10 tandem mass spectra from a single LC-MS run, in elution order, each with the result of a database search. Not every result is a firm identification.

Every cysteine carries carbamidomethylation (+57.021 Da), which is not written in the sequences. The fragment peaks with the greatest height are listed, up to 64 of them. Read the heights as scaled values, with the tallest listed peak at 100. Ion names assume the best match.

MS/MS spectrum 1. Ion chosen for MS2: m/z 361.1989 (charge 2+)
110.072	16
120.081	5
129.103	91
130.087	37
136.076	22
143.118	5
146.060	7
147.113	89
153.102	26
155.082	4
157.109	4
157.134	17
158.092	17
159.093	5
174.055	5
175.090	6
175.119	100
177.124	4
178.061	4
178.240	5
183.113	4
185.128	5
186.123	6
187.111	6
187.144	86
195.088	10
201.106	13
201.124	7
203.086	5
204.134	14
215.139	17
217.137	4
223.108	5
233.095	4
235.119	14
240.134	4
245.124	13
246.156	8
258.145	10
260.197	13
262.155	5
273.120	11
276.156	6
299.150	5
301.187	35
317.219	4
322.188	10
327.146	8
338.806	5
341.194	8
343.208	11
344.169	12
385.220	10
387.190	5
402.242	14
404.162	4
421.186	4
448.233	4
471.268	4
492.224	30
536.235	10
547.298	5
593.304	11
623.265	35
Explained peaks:
- 129.103: a2
- 130.087: y1-NH3
- 136.076: Y immonium
- 147.113: y1
- 186.123: y2-H2O
- 187.111: y2-NH3
- 204.134: y2
- 301.187: y3
- 402.242: y4
- 547.298: y5-H2O
Putative peptide: GVYTPGK
Reliability: moderate
Other possibilities: n/a
Neutral mass: 720.383 Da

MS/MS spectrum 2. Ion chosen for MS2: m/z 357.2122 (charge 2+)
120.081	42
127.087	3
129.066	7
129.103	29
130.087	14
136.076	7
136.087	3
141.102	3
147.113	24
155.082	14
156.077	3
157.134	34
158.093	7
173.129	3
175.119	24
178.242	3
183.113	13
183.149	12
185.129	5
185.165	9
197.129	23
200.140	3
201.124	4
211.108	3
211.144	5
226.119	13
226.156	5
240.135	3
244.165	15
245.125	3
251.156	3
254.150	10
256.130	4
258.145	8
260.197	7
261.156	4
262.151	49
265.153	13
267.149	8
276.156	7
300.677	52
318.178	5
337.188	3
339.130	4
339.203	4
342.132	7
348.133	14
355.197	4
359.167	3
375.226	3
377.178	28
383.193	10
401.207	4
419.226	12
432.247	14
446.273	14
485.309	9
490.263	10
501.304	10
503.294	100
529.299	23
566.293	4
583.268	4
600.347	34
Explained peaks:
- 129.103: y1-H2O
- 130.087: y1-NH3
- 147.113: y1
- 157.134: a2
- 185.129: b2
- 258.145: y2-H2O
- 265.153: y5^2+
- 276.156: y2
- 339.203: b4
- 375.226: y3
- 432.247: y4
- 529.299: y5
Putative peptide: AIPGVEK
Reliability: high
Other possibilities: n/a
Precursor error: -2.9 ppm; Explained intensity: 21%; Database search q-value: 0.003; Neutral mass: 712.410 Da

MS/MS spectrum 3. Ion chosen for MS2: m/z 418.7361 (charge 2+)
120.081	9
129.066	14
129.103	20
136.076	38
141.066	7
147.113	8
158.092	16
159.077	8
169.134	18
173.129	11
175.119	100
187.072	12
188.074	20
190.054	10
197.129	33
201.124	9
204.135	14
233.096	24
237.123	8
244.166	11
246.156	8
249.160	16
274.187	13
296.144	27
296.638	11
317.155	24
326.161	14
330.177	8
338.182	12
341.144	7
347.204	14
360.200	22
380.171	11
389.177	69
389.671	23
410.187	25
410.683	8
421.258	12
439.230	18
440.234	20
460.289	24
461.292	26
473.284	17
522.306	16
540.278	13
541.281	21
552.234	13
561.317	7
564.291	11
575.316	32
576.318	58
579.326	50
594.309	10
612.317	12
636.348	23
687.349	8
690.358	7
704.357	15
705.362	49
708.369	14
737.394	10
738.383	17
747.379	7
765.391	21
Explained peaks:
- 136.076: Y immonium
- 158.092: y1-NH3
- 173.129: a2
- 175.119: y1
- 201.124: b2
- 360.200: y4
- 473.284: y5
- 636.348: y6
- 737.394: y7
Putative peptide: VTYIAGGR
Reliability: high
Other possibilities: n/a
Precursor error: +2.9 ppm; Explained intensity: 20%; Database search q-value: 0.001; Neutral mass: 835.458 Da
Probable second peptide in the scan: AGEGTFVR, charge 2, m/z 418.72; its peaks: b2 129.066, y2 274.187, y3 421.258, y4 522.306, y5 579.326, y6 708.369, y7 765.391

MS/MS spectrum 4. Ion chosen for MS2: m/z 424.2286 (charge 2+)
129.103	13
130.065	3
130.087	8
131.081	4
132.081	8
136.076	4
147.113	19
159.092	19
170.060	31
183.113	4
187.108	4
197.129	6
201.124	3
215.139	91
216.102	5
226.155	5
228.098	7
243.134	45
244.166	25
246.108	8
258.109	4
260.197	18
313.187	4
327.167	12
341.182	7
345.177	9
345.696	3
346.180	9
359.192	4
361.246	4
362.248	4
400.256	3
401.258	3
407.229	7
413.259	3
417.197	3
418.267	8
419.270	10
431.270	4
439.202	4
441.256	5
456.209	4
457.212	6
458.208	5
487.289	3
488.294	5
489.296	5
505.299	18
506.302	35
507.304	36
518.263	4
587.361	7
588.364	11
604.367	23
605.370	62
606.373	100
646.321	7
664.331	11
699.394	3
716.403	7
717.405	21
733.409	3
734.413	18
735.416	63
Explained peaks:
- 129.103: y1-H2O
- 130.087: y1-NH3
- 147.113: y1
- 183.113: b2-H2O
- 201.124: b2
- 260.197: y2
- 417.197: b4
- 456.209: b5-H2O
Putative peptide: ISDTGNIK
Reliability: low
Other possibilities: n/a
Neutral mass: 846.443 Da
Probable second peptide in the scan: LEVSGTIK, charge 2, m/z 423.75; its peaks: b2 243.134, y3 361.246, y4 418.267, y5 505.299, y6 604.367, y7 733.409

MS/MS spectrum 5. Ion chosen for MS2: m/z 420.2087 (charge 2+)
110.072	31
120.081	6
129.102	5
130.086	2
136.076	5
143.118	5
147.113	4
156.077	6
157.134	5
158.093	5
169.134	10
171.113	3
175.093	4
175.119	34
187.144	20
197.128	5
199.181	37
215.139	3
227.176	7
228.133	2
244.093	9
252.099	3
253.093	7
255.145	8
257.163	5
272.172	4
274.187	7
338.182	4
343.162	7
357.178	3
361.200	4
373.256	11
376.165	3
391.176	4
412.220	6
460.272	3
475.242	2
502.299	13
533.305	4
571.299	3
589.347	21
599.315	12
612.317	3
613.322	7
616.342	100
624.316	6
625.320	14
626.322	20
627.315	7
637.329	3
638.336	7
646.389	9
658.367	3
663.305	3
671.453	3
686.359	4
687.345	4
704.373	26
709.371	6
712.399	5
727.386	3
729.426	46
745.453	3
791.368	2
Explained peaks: nothing assigned
Putative peptide: no peptide assigned
Neutral mass: 838.403 Da

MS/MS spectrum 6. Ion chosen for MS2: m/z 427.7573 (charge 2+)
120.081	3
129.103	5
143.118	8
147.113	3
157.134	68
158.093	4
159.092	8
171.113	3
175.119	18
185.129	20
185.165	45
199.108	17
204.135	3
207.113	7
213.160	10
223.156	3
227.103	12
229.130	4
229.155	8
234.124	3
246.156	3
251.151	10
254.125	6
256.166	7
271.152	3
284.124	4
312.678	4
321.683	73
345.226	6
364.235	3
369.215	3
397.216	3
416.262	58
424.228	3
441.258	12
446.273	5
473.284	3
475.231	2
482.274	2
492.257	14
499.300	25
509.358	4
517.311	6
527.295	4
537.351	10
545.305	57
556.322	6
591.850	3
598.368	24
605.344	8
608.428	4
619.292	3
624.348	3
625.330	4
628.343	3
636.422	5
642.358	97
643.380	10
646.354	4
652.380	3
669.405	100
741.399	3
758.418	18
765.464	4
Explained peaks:
- 143.118: internal GL-CO
- 157.134: internal LA-CO
- 158.093: y1-NH3
- 171.113: internal GL
- 175.119: y1
- 185.129: internal LA
- 185.165: a2
- 199.108: internal PE-CO
- 213.160: b2
- 227.103: internal PE
- 229.130: y2-NH3
- 246.156: y2
- 284.124: internal PEG
- 312.678: y6-H2O^2+
- 321.683: y6^2+
- 416.262: y4
- 527.295: y5-H2O
- 545.305: y5
- 624.348: y6-H2O
- 625.330: y6-NH3
- 642.358: y6
Putative peptide: LVPEGLAR
Reliability: high
Other possibilities: n/a
Precursor error: -2.5 ppm; Explained intensity: 58%; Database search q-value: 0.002; Neutral mass: 853.500 Da
Probable second peptide in the scan: VLRPAVEATGLR, charge 3, m/z 427.93; its peaks: y3 345.226, y4 446.273, y5 517.311, b5 537.351, b6 636.422, y6 646.354, b7 765.464

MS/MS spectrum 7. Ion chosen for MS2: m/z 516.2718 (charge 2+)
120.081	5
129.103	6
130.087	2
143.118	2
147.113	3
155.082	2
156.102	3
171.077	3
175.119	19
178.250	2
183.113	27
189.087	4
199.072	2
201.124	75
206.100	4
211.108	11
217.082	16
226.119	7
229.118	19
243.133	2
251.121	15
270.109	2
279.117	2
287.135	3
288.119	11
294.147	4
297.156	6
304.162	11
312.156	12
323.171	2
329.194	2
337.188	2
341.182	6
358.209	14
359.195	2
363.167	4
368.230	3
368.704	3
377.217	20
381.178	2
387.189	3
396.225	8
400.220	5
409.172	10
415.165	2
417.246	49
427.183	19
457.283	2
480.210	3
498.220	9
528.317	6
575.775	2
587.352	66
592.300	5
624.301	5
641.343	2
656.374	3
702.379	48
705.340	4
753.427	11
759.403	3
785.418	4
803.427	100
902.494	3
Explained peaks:
- 175.119: y1
- 189.087: internal TD-CO
- 199.072: internal TD-H2O
- 201.124: a2
- 211.108: b2-H2O
- 217.082: internal TD
- 229.118: b2
- 243.133: internal LE
- 270.109: internal TDA-H2O
- 287.135: y2-NH3
- 288.119: internal TDA
- 304.162: y2
- 312.156: b3-H2O
- 387.189: internal VTDA
- 400.220: y3-NH3
- 417.246: y3
- 427.183: b4-H2O
- 498.220: b5-H2O
- 587.352: y5
- 702.379: y6
- 785.418: y7-H2O
- 803.427: y7
- 902.494: y8
Putative peptide: EVTDAVLER
Reliability: very high
Other possibilities: n/a
Precursor error: -0.4 ppm; Explained intensity: 69%; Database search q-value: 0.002; Neutral mass: 1030.529 Da
Probable second peptide in the scan: MFPQAVPNK, charge 2, m/z 516.27; its peaks: y1 147.113, b2 279.117, y3 358.209, y5 528.317, y6 656.374, y7 753.427

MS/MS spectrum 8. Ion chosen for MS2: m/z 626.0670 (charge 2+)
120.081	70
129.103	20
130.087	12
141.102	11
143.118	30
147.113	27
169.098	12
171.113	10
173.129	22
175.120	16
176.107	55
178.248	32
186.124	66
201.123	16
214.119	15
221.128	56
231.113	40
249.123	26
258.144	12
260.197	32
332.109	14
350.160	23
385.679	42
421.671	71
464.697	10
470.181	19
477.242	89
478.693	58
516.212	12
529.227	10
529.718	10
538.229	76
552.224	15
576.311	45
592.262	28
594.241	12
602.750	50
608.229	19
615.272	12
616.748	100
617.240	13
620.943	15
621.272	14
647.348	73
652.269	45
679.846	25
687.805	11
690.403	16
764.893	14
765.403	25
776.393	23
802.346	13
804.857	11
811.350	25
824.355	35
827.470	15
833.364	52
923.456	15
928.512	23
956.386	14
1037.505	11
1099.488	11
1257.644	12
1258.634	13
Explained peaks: nothing assigned
Putative peptide: none found
Neutral mass: 1250.119 Da

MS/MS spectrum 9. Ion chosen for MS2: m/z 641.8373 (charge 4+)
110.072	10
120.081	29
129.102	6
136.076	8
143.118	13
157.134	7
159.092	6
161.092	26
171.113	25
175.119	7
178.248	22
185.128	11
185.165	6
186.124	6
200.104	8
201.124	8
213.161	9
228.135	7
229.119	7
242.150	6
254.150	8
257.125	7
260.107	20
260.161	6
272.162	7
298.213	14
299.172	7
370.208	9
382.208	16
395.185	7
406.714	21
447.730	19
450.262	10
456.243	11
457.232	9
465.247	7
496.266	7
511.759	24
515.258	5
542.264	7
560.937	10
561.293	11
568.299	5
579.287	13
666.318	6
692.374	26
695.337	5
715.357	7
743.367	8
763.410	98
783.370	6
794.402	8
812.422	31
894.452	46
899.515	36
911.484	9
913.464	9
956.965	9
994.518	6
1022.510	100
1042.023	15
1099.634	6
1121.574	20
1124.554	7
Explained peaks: nothing assigned
Putative peptide: unknown
Neutral mass: 2563.320 Da

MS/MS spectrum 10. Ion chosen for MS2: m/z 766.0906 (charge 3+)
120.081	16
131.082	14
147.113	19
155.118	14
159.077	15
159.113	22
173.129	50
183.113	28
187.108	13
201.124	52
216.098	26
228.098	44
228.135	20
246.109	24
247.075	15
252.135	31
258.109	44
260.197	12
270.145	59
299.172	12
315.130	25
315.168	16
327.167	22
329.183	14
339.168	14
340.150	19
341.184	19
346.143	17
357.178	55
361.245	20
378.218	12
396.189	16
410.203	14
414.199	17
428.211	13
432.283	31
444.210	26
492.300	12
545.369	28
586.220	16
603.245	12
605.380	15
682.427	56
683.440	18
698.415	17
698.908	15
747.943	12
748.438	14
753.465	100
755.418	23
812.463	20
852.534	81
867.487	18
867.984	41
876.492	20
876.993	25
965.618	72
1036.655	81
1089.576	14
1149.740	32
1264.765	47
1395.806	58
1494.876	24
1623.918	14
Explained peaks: nothing assigned
Putative peptide: unidentified
Neutral mass: 2295.250 Da

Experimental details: Taxonomy: Moorella thermoacetica ATCC 39073. Sample details: strain: ATCC 39073. Enzyme: trypsin. Acquisition details: instrument Orbitrap Fusion Lumos, fragmentation HCD.